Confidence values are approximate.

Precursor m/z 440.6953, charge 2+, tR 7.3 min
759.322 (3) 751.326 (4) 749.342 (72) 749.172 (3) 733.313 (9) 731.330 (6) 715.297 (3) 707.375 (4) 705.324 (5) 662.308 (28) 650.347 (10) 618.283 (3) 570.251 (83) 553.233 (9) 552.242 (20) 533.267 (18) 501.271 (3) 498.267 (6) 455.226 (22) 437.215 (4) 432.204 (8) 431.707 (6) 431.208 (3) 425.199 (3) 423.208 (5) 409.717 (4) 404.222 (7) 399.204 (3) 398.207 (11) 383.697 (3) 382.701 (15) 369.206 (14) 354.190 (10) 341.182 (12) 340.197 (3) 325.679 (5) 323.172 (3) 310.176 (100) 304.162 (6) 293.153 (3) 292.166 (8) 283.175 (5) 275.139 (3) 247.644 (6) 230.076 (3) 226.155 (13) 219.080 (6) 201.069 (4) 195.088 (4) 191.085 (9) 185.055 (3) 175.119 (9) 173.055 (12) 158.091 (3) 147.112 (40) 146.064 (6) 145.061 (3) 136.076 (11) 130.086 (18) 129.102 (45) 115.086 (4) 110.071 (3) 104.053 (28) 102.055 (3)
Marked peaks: y6 at 749.342 | y5 at 662.308 | M immonium at 104.053 | y4 at 533.267 | y1 at 175.119 | a2 at 191.085 | y3 at 404.222 | y6-H2O at 731.330 | b2 at 219.080 | b2-H2O at 201.069 | E immonium at 102.055 | y1-NH3 at 158.091
ID: MSEEQTR - 0.99
Modified residues: none
Formula: C33H57N11O15S
Mass error: +0.5 ppm
Explained intensity: 25%
Backbone bonds with an ion: 5 of 6
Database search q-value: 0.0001
Source protein: Phosphoglucomutase/phosphomannomutase alpha/beta/alpha domain I (Amuc_0155, B2ULV5)
Taxon: Akkermansia muciniphila
Residues whose order the peaks leave open: Q5-T6

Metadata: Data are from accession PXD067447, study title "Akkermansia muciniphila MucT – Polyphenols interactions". The sample under study is from Akkermansia muciniphila ATCC BAA-835. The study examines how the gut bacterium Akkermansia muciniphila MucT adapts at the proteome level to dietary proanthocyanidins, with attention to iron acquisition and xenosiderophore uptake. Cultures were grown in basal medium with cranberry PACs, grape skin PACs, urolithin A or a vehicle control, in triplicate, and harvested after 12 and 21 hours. Conditions of this sample: strain: MucT (ATCC BAA-835); material: cells; medium: basal medium; treatment: vehicle control; time: 21 h. The proteins were cleaved with trypsin. Instrument = Orbitrap Exploris 480; fragmentation = HCD.